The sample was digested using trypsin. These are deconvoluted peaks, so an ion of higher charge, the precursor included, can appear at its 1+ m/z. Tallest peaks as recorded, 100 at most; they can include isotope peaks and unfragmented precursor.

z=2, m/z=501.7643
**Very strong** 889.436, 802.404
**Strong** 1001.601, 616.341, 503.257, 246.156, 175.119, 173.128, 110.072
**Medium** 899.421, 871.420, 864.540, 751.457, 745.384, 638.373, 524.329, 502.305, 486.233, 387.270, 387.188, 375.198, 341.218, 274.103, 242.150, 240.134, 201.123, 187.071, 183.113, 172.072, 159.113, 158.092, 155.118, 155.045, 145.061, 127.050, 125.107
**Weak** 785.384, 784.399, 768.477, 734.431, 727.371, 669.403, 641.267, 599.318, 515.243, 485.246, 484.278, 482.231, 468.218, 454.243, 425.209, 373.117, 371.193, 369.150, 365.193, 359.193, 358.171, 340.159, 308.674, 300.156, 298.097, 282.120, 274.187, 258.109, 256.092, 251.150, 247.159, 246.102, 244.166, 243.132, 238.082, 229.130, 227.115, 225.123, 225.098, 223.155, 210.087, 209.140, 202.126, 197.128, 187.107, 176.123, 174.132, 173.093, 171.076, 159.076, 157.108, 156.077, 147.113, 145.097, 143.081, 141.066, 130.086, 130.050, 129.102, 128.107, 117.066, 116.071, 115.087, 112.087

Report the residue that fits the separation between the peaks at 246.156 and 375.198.
Subtraction gives 129.042, which matches the residue mass of glutamate (E) (129.043).

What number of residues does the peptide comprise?
Its length is 9 residues.

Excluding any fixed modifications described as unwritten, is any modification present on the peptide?
Modifications to report: none.

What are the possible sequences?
{"LSGELQEAR": 0.99}

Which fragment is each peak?
Imm-R-NH3: 112.087
internal-SG-CO: 117.066
internal-SG-H2O: 127.050
internal-SG: 145.061
y1-H2O: 157.108
y1-NH3: 158.092
internal-GE-CO: 159.076
a2: 173.128
a2 isotope: 174.132
y1: 175.119
y1 isotope: 176.123
b2-H2O: 183.113
internal-GE: 187.071
b2: 201.123
b2 isotope: 202.126
internal-EL-H2O: 225.123
y2-NH3: 229.130
b3-H2O: 240.134
internal-LQ: 242.150
internal-EL: 243.132
y2: 246.156
y2 isotope: 247.159
internal-SGE-H2O: 256.092
internal-QE: 258.109
internal-SGE: 274.103
internal-GEL: 300.156
y5 2+: 308.674
y3-NH3: 358.171
a4: 359.193
internal-ELQ: 371.193
y3: 375.198
b4: 387.188
y4-H2O: 485.246
y4-NH3: 486.233
y5-NH3: 599.318
y5: 616.341
y6-H2O: 727.371
y6: 745.384
y7-H2O: 784.399
y7-NH3: 785.384
y7: 802.404
y8-H2O: 871.420
y8: 889.436

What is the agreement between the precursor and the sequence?
Calculated m/z 501.7644 implies an error of -0.1 ppm.

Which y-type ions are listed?
y1, y2, y3, y5, y6, y7 and y8.